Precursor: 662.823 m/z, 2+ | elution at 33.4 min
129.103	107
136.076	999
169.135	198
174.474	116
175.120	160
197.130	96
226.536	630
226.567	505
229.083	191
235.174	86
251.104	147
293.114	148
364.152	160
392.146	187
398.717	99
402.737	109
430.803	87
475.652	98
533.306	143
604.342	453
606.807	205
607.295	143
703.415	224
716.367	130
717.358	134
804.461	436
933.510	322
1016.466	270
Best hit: [+42.0106]-ADYETVAKTER (99%)
Elemental formula: C56H89N15O22 | Backbone bonds with an ion: 7 of 10 | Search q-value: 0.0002 | Protein match: amidase (FOMPIDRAFT_130741, S8EQX9) | Neutral mass: 1323.631 Da
Fragment assignments:
- y1, 175.120
- y4, 533.306
- y5, 604.342
- y6, 703.415
- y7, 804.461
- y7^2, 402.737
- y8, 933.510
- b2, 229.083
- b3, 392.146
- a3, 364.152
- int YE, 293.114
- imm Y, 136.076

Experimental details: In terms of species, the sample is from Fomitopsis pinicola. Enzymatic digestion was performed using trypsin. The mass spectrometer was Orbitrap Exploris 480.